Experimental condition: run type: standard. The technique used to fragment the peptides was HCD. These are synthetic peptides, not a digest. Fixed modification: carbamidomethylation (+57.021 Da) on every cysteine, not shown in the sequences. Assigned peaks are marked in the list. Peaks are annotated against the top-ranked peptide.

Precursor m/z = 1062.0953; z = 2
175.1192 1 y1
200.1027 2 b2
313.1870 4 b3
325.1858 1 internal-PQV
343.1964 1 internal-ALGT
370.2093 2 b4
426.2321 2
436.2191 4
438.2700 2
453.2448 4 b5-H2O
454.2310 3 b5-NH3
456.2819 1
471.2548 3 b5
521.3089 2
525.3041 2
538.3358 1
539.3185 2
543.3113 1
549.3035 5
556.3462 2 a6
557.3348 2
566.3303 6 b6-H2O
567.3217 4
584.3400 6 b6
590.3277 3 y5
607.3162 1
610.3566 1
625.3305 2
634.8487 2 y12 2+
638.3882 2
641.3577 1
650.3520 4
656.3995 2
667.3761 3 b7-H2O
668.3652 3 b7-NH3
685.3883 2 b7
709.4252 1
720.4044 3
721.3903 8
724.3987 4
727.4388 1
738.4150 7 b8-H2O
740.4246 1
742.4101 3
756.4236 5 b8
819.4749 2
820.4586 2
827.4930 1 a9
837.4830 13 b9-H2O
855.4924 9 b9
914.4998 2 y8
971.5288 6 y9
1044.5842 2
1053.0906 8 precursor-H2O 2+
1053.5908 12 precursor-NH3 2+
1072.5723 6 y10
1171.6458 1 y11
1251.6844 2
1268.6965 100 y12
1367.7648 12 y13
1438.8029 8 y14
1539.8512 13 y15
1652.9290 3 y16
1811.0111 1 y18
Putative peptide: QALGTITAVPVTGPQVSSLQR (99%)
Mods: none; Molecular formula: C92H159N27O30; Precursor error: +0.7 ppm; Cleavages seen: 14 of 20; Measured neutral mass: 2122.176 Da